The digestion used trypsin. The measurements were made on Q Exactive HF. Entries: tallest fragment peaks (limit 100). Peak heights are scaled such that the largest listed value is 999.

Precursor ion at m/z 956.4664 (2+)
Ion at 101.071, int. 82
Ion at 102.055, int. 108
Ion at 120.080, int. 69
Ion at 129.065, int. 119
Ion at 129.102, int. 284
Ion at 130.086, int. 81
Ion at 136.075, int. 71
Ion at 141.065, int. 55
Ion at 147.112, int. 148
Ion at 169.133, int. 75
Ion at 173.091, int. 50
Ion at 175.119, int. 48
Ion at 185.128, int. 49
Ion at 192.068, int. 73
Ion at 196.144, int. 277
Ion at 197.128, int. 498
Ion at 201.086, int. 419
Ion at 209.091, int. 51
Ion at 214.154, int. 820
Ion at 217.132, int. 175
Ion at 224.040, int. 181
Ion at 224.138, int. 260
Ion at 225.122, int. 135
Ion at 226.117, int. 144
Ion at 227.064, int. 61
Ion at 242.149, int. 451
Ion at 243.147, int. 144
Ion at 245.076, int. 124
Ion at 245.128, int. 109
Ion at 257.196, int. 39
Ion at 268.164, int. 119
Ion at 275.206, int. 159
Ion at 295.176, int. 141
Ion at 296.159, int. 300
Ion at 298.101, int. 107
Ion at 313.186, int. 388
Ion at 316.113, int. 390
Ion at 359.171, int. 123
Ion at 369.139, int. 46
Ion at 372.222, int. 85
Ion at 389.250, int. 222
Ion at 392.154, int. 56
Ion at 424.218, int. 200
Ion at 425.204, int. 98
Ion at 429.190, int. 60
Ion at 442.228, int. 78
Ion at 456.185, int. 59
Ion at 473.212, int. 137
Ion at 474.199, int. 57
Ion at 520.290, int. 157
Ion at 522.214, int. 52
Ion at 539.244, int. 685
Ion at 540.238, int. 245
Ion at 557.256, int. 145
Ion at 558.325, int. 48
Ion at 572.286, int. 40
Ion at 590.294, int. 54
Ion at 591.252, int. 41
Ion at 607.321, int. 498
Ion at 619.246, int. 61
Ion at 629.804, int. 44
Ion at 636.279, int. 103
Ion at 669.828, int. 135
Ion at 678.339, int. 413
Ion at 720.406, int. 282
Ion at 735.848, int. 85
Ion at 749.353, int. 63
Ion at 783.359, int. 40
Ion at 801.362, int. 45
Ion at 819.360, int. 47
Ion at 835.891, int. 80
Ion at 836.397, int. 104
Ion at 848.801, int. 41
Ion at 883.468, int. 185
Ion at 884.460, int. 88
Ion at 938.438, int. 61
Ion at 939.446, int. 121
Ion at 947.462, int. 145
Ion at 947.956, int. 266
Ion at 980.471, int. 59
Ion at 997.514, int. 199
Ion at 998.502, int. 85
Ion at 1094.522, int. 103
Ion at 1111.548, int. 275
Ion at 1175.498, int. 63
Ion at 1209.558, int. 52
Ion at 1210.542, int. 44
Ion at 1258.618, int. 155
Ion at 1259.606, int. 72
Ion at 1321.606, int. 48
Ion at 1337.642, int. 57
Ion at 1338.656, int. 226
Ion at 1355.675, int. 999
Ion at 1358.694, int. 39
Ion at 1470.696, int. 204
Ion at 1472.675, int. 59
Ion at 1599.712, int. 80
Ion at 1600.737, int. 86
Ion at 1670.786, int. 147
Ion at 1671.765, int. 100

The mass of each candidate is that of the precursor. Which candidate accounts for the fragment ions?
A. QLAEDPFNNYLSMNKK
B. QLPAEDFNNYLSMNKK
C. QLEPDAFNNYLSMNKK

A. Ion matches (b and y): 20 for A, 15 for B and 15 for C.

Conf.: high, 99%
Fragment ions:
- y(1), 147.112
- y(2), 275.206
- y(3), 389.250
- y(4), 520.290
- y(5), 607.321
- y(6), 720.406
- y(7), 883.468
- y(8), 997.514
- y(9), 1111.548
- y(10), 1258.618
- y(11), 1355.675
- y(11)++, 678.339
- y(12), 1470.696
- y(12)++, 735.848
- y(14), 1670.786
- y(14)++, 835.891
- b(2), 242.149
- b(3), 313.186
- b(4), 442.228
- b(5), 557.256
- y(1)-H2O, 129.102
- y(1)-NH3, 130.086
- y(2)-H2O, 257.196
- y(3)-NH3, 372.222
- y(5)-NH3, 590.294
- y(8)-NH3, 980.471
- y(9)-NH3, 1094.522
- y(11)-NH3, 1338.656
- y(11)-NH3++, 669.828
- b(2)-H2O, 224.138
- b(2)-NH3, 225.122
- b(3)-H2O, 295.176
- b(3)-NH3, 296.159
- b(4)-H2O, 424.218
- b(4)-NH3, 425.204
- b(5)-H2O, 539.244
- b(7)-H2O, 783.359
- b(10)-NH3, 1175.498
- a(1), 101.071
- a(2), 214.154
- precursor-H2O++, 947.462
- precursor-NH3++, 947.956
- int(AE-CO), 173.091
- int(LA), 185.128
- int(AE), 201.086
- int(PF-CO), 217.132
- int(ED-H2O), 227.064
- int(ED), 245.076
- int(PF), 245.128
- int(AED-H2O), 298.101
- int(AED), 316.113
- int(PFN), 359.171
- int(NNY), 392.154
- int(PFNN), 473.212
- int(DPFN), 474.199
- int(PFNNY), 636.279
- int(PFNNYL), 749.353
- imm. E, 102.055
- imm. F, 120.080
- imm. Y, 136.075
- y(14)++ isotope, 836.397